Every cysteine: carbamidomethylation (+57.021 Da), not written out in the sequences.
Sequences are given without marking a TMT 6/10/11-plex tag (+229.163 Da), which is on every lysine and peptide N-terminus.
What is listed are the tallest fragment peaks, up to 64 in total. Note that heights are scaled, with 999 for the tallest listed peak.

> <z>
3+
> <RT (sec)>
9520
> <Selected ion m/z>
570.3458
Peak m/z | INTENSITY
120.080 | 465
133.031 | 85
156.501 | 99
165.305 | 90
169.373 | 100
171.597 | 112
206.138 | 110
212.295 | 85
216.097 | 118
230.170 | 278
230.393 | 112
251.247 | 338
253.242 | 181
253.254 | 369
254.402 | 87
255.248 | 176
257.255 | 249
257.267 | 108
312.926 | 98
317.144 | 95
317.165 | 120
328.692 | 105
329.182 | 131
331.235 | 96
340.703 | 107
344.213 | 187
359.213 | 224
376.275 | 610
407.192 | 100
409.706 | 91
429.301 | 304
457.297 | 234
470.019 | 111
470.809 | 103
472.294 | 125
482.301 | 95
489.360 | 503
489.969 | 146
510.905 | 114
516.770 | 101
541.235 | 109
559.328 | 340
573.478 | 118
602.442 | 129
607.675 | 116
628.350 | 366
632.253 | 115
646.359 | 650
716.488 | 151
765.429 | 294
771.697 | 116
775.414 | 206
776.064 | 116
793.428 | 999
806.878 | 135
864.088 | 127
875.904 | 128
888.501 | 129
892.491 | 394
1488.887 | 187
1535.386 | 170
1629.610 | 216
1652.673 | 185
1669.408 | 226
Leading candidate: EISSFVTNIIK
Match probability: 0.99
Mods: only the fixed ones | Chemical formula: C73[13C]8H135N15[15N]2O22 | Explained intensity: 47% | Cleavages seen: 10 of 10 | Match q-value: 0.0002 | From protein: Cullin-associated NEDD8-dissociated protein 1 (MGAL_10B048999, A0A8B6GZC3) | Taxon: Mytilus galloprovincialis | Order not shown by the fragments: none
Explained peaks:
- F immonium, 120.080
- int TN, 216.097
- intact tag, 230.170
- int TNI, 329.182
- b_1, 359.213
- y_1, 376.275
- b_2, 472.294
- y_2, 489.360
- b_3, 559.328
- y_3, 602.442
- b_4-H2O, 628.350
- b_4, 646.359
- y_4, 716.488
- a_5, 765.429
- b_5-H2O, 775.414
- b_5, 793.428
- b_6, 892.491

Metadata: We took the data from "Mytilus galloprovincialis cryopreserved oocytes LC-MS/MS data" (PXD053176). The analysed material came from Mytilus galloprovincialis. Sample details: material: oocytes; multiplexed conditions: seawater control, DMSO 1.5 M, ethylene glycol 1.5 M, each cryoprotectant with flash freezing or monitored slow freezing; fraction: 7. The peptides come from proteins digested with trypsin. Mass spectrometer used: LTQ Orbitrap Elite.